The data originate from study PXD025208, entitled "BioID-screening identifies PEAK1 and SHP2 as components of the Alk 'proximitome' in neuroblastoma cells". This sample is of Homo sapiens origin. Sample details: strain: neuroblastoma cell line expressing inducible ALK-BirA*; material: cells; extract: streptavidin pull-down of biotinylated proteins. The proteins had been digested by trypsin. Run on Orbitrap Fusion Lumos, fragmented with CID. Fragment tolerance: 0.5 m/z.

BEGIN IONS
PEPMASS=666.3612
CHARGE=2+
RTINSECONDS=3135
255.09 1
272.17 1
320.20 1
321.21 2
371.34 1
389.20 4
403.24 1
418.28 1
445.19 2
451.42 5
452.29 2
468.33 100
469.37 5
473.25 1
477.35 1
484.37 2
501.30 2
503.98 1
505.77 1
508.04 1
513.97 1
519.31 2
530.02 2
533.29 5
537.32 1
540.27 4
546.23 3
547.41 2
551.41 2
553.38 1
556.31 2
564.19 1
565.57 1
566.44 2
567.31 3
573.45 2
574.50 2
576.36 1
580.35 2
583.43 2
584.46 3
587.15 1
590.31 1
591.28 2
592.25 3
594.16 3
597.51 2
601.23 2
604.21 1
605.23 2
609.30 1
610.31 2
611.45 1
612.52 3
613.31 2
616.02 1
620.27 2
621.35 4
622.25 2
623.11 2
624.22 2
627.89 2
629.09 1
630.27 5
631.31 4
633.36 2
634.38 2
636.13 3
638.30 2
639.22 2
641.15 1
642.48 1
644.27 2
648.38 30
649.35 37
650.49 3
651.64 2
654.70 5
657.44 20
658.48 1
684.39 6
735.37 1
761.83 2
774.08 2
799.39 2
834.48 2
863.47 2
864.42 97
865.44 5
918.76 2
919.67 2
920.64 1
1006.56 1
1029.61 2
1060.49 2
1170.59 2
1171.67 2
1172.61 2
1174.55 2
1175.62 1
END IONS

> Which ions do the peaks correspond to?
m/z 468.33: y4
m/z 583.43: y5 +D
m/z 684.39: y6 +T
m/z 799.39: y7 +D
m/z 533.29: b2 +(+304.21)-LD
m/z 648.38: b3 +D
m/z 864.42: b5 +TD
m/z 630.27: b3-H2O
m/z 657.44: precursor-H2O++
m/z 469.37: y4 M+1
m/z 865.44: b5 M+1

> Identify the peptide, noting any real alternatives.
- (+304.21)-LDDTDPVPR 99%

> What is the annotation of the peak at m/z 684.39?
The m/z 684.39 peak is y6, meaning the last 6 residues (TDPVPR), charge 1+.